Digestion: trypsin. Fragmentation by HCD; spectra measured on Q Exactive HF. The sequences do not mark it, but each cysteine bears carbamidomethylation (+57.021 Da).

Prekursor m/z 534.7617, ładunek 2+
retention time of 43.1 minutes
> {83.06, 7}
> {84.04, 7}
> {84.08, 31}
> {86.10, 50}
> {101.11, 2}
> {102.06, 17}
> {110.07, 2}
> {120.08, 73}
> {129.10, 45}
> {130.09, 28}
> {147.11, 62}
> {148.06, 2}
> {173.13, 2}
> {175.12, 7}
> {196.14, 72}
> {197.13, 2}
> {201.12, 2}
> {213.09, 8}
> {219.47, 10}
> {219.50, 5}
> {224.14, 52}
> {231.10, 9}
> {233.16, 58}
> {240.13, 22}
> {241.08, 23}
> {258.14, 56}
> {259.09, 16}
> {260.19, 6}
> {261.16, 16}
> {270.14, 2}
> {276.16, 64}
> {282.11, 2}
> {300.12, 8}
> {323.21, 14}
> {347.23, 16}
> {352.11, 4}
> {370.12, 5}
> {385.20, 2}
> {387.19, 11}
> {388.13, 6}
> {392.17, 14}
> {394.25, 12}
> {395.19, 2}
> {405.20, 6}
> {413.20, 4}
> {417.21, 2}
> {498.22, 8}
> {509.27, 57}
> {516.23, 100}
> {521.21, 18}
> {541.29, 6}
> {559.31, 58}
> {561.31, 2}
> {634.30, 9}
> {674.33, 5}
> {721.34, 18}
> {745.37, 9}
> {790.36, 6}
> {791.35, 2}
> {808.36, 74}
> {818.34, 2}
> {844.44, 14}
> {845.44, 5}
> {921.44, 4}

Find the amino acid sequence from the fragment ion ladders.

Since the precursor at m/z 534.7617 has charge 2+, its neutral mass is 1067.509 Da.

y series | from C-terminus | start H2O + H+ (19.018):
y1 175.12: +156.10 = R
y3 392.17: +217.05 = a gap that may be C(+57.02) + G (this step gives no order)
y4 521.21: +129.04 = E
y5 634.30: +113.09 = L/I
y6 721.34: +87.04 = S
y7 808.36: +87.02 = S
y8 921.44: +113.08 = L/I
Intact peptide (MH+) less the final y ion: 147.08 = F

Reading, N- to C-terminus: FLSSLE[217.05]R (unresolved stretches are given as masses). Leu and Ile weigh the same, so both are written L.

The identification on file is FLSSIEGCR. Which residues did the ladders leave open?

GC[Carbamidomethyl] accounts for the 217.05 gap (calc. 217.052).
Peptide mass: 1067.507 Da (calculated).

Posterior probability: 99%
Fragment assignments: 175.12 y1, 392.17 y3, 521.21 y4, 634.30 y5, 721.34 y6, 808.36 y7, 921.44 y8, 261.16 b2, 790.36 y7-H2O, 417.21 b4-H2O, 233.16 a2, 387.19 int(SIEG), 84.04 imm(E-H2O), 86.10 imm(L/I), 102.06 imm(E), 120.08 imm(F)